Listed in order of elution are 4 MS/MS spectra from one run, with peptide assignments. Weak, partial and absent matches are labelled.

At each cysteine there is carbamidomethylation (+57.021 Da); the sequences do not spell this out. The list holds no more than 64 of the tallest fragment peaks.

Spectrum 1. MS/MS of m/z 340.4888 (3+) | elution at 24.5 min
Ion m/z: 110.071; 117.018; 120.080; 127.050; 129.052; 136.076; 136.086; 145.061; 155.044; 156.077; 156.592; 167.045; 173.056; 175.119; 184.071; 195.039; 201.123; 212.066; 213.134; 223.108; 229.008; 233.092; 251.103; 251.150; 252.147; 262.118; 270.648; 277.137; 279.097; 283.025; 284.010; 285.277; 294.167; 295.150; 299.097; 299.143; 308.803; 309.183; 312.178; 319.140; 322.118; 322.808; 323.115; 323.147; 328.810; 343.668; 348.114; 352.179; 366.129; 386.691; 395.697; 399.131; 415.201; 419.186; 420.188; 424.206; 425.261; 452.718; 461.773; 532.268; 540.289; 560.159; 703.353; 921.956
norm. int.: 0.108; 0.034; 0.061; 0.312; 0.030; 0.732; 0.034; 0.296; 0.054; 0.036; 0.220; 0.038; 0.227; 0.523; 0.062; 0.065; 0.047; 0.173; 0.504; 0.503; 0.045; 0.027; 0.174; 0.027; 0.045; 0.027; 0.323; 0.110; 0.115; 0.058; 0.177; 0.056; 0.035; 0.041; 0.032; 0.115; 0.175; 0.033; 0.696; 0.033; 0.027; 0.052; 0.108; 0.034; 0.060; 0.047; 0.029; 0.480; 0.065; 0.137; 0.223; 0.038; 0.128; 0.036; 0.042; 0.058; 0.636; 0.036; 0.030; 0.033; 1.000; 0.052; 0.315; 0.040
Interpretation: DGGSYDLHR (confidence 99%)
Bonds covered: 8 of 8
Peak labels: y4 (540.289), imm(Y) (136.076), y2 (312.178), y3 (425.261), y1 (175.119), y3 2+ (213.134), int. SY-CO (223.108), y5 2+ (352.179), y4 2+ (270.648), y5 (703.353), a2 (145.061), b2 (173.056), y6 2+ (395.697), y2 2+ (156.592), int. SY (251.103), b3-H2O (212.066), y6-H2O 2+ (386.691), y7-H2O 2+ (415.201), int. YD (279.097), imm(H) (110.071), int. SYD (366.129), y7 2+ (424.206), b2-H2O (155.044), y5-NH3 2+ (343.668), y2-NH3 (295.150), y8 2+ (452.718), y2-H2O (294.167), b4-H2O (299.097), int. SY-H2O (233.092), int. LH (251.150)

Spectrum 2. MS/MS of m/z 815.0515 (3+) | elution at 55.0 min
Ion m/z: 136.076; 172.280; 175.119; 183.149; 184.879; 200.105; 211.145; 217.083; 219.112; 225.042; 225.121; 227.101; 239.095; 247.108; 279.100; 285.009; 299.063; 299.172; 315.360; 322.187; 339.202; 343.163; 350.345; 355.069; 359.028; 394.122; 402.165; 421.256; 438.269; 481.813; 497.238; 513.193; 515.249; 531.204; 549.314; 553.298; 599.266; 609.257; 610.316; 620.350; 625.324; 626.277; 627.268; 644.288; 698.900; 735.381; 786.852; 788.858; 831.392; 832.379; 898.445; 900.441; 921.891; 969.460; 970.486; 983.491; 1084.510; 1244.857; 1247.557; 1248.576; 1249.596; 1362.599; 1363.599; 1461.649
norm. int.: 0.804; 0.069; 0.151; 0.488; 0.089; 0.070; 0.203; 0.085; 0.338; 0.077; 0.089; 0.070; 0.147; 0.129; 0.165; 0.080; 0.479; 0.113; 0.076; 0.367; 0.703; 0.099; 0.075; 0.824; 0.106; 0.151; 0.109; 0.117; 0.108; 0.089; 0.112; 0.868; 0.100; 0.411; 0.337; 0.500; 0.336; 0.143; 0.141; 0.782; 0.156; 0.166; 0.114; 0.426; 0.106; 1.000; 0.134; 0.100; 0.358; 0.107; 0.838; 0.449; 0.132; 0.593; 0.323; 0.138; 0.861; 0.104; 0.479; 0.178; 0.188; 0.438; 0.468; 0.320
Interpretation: ESENALPIQVDYDAYDAQVFR (confidence 99%)
Bonds covered: 15 of 20
Peak labels: y6 (735.381), b5-H2O (513.193), y9 (1084.510), y7 (898.445), imm(Y) (136.076), y5 (620.350), int. PIQ (339.202), y8 (969.460), int. PIQVD (553.298), int. LP-CO (183.149), y10 (1247.557), y11 isotope (1363.599), y15 2+ (900.441), y11 (1362.599), b6 (644.288), b5 (531.204), y2 (322.187), y4 (549.314), y12 (1461.649), int. LP (211.145), b6-H2O (626.277), int. DY (279.100), y1 (175.119), int. DYD (394.122), y17-H2O 2+ (983.491), y13-NH3 2+ (786.852), y3 (421.256), b6-NH3 (627.268), int. NAL (299.172), int. SENA (402.165), int. PIQV (438.269), int. QVD (343.163), b2 (217.083), int. AQ (200.105)

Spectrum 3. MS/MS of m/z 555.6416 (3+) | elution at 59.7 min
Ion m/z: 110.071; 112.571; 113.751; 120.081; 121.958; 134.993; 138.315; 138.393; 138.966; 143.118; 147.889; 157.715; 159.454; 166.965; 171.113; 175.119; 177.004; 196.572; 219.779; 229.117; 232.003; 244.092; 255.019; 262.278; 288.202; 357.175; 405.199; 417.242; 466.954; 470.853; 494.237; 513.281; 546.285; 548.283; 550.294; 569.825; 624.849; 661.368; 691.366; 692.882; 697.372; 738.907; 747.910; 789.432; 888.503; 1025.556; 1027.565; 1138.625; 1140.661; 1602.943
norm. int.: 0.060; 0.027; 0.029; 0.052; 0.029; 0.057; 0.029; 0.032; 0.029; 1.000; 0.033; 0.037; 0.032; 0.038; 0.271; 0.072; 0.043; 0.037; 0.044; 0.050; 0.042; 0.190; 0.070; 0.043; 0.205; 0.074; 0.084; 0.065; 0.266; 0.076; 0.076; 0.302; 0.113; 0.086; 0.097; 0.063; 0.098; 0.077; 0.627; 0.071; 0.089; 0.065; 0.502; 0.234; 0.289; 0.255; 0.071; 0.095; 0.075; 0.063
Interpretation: GILN(+0.98)QLHVQLMELR (confidence 60%) or GILNQ(+0.98)LHVQLMELR (confidence 35%)
Positional isomers that this scan does not fully resolve.
Peak labels (best match): a2 (143.118), y11 2+ (691.366), y12 2+ (747.910), y8 2+ (513.281), y7 (888.503), b2 (171.113), y8 (1025.556), y6 (789.432), y2 (288.202), int. N(+0.98)Q (244.092), b11 2+ (624.849), y9 (1138.625), y4 (548.283), y5 (661.368), int. N(+0.98)QLH (494.237), int. LN(+0.98)Q (357.175), y1 (175.119), y3 (417.242), y12-H2O 2+ (738.907), y9 2+ (569.825), imm(H) (110.071), int. LN(+0.98) (229.117)

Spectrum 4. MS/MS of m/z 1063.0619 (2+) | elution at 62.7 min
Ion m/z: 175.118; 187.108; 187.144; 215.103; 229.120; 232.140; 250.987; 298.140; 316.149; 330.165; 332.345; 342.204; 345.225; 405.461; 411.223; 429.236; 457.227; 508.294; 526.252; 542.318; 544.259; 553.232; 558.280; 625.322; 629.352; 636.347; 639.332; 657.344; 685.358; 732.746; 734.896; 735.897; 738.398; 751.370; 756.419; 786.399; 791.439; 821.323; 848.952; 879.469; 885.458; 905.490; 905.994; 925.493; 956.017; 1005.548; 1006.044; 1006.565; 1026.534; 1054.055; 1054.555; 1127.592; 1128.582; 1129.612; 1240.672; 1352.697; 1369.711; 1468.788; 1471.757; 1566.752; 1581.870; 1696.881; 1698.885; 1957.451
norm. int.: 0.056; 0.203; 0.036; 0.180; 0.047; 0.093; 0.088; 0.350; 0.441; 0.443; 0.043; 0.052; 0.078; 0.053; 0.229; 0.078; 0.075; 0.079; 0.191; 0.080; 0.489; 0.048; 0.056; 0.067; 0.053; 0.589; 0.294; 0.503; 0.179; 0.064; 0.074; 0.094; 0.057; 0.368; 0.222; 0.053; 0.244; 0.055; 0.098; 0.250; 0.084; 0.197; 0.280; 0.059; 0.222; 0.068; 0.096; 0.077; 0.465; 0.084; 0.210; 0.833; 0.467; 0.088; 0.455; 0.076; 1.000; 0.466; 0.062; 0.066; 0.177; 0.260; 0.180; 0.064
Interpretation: DVTLDLVELTFKDQYIGR (confidence 99%)
Bonds covered: 17 of 17
Peak labels: y11 (1369.711), y9 (1127.592), y5 (636.347), b6 (657.344), b5 (544.259), y12 (1468.788), y8 (1026.534), y10 (1240.672), int. TLD (330.165), b3 (316.149), y6 (751.370), b3-H2O (298.140), b6-H2O (639.332), y15 2+ isotope (905.994), y14 (1696.881), y7 (879.469), y13 2+ (791.439), b4-H2O (411.223), y16 2+ (956.017), b7 (756.419), precursor-NH3 2+ (1054.555), a2 (187.108), y15 2+ (905.490), b5-H2O (526.252), b2 (215.103), y11 2+ (685.358), y13 (1581.870), y14 2+ (848.952), y17 2+ isotope (1006.044), y2 (232.140), b8 (885.458), precursor-H2O 2+ (1054.055), y4 (508.294), y3 (345.225), b4 (429.236), y11-NH3 (1352.697), int. DLVE (457.227), y12 2+ (734.896), y17 2+ (1005.548), b13-H2O (1471.757), b7-H2O (738.398), y1 (175.118), a6 (629.352), int. LDL (342.204), int. LD (229.120)

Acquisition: Derived from Homo sapiens. The protein sample was treated with trypsin for digestion. Fragmentation method: HCD.